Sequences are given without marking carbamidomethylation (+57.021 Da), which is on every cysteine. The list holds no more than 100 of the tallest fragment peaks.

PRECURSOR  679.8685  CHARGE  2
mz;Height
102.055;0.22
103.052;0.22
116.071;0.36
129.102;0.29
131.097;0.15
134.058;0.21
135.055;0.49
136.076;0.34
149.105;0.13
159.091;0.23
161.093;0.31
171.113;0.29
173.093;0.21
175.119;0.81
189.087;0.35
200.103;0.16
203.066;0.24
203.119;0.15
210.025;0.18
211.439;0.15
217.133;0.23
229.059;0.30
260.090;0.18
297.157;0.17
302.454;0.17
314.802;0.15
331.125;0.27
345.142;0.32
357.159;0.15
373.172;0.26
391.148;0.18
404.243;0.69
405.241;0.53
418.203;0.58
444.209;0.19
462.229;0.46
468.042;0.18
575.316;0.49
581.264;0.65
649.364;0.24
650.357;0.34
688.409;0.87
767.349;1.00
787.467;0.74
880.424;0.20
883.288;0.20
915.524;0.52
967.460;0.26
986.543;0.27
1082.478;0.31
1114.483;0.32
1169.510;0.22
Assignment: IGSDAQVIIGTER (confidence 0.99)
PTMs: none; Elemental formula: C57H99N17O21; Calculated mass: 1357.7201 Da; Precursor mass error: +1.7 ppm; Bonds covered: 7 of 12; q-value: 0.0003; Source protein: non-reducing end alpha-L-arabinofuranosidase (LOC112293280, A0A2K1J833); Residues whose order the peaks leave open: I1-G2, S3-D4, V7-I8, G10-E12
Fragment annotation: y1 +R (175.12); y4 +GTE (462.23); y5 +I (575.32); y7 +VI (787.47); y8 +Q (915.52); b2 +IG (171.11); b4 +SD (373.17); b5 +A (444.21); int. GSD (260.09); int. GSDA (331.13); Imm-E (102.06)

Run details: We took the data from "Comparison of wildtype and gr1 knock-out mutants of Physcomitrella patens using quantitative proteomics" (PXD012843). Sample organism: Physcomitrium patens. Recorded for this sample: material: protonema; treatment: high light; time: 1 h; mixed genotypes: wild type background (plastid roGFP2 sensor line) and gr1 knockout. Protein cleavage by trypsin. The instrument was Q Exactive, and the fragmentation method was HCD.